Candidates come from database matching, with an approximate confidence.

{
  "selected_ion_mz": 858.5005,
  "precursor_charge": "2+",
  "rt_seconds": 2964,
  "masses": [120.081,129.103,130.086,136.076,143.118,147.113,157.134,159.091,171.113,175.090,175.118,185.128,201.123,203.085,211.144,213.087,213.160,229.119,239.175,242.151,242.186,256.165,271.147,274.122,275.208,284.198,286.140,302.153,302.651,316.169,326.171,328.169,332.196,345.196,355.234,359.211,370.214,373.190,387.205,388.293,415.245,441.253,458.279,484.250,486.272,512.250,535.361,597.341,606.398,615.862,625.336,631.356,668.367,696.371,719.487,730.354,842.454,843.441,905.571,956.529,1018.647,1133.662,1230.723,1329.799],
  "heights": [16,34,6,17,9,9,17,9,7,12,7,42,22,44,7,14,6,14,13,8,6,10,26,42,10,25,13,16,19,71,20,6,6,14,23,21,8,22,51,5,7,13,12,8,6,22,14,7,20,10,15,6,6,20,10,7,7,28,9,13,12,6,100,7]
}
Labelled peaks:
ion	m/z
y1	147.113
y2	275.208
y3	388.293
y4	535.361
y5	606.398
y6	719.487
y7	905.571
y8	1018.647
y9	1133.662
y10	1230.723
y10++	615.862
y11	1329.799
b2	185.128
b3	316.169
b4	387.205
b5	486.272
y1-H2O	129.103
y1-NH3	130.086
a2	157.134
a4	359.211
a5	458.279
internal AMA	274.122
internal MAV	302.153
internal PDL	326.171
internal IAF	332.196
internal AMAV	373.190
internal PDLW	512.250
internal PDLWI	625.336
internal PDLWIA	696.371
imm(F)	120.081
imm(W)	159.091
Sequence: LAMAVPDLWIAFLKK - high
Chemical formula: C84H134N18O18S
Monoisotopic mass: 1714.9844 Da
Backbone bonds with an ion: 13 of 14
Residues the ladder does not order: L1-A2

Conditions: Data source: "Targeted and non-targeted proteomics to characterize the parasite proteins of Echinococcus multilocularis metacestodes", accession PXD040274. Origin (species): Echinococcus multilocularis. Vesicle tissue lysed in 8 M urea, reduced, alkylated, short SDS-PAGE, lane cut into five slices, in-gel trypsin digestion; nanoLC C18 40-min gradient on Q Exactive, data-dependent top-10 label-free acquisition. Sample details: material: metacestode vesicle tissue; method: nanoLC C18, Q Exactive, data-dependent label-free. Enzymatic digestion was performed using trypsin. MS2 fragmentation method: HCD.